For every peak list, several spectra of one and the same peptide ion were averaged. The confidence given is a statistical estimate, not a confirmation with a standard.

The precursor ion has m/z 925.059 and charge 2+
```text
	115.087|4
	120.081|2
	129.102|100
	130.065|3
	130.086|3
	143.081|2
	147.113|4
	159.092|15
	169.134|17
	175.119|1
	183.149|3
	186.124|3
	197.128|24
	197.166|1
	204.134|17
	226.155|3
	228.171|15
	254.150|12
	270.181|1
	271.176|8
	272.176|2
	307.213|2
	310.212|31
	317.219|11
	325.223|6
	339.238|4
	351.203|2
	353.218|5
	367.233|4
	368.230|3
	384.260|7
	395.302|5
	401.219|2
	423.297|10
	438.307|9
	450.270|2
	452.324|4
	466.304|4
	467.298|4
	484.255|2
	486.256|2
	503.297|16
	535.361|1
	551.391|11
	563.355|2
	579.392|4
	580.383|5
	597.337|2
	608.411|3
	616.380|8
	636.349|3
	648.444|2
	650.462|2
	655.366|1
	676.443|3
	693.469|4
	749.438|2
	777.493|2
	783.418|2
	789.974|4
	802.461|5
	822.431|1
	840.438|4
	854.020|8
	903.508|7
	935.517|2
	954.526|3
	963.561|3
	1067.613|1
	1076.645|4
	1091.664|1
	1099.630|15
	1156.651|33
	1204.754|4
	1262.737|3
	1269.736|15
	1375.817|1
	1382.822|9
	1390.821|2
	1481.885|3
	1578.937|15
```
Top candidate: (+43.01)-VKPVLLGPVTWLWLGK (fairly high)
Theoretical neutral mass: 1848.1026 Da
Explained intensity: 80%
Source protein: 5-methyltetrahydropteroyltriglutamate--homocysteine methyltransferase (metE, P25665)
Protein positions: 157-172
Order not shown by the fragments: P8-V9
Fragment assignments: 147.113: y1; 204.134: y2; 317.219: y3; 503.297: y4; 616.380: y5; 802.461: y6; 903.508: y7; 1099.630: y9; 1156.651: y10; 1269.736: y11; 1382.822: y12; 1481.885: y13; 1578.937: y14; 789.974: y14++; 854.020: y15++; 143.081: b1; 271.176: b2; 368.230: b3; 467.298: b4; 580.383: b5; 693.469: b6; 129.102: y1-H2O; 130.086: y1-NH3; 186.124: y2-H2O; 254.150: b2-NH3; 351.203: b3-NH3; 450.270: b4-NH3; 563.355: b5-NH3; 676.443: b6-NH3; 115.087: a1; 169.134: int(PV-CO); 197.128: int(PV); 226.155: int(KP); 310.212: int(PVL); 325.223: int(KPV); 367.233: int(LGPV); 401.219: int(TWL); 423.297: int(PVLL); 438.307: int(KPVL); 484.255: int(PVTW); 486.256: int(WLW); 597.337: int(PVTWL); 783.418: int(PVTWLW); 159.092: immonium W; 272.176: b2 isotope

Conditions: Source organism: Escherichia coli. Peptide fragmentation: HCD.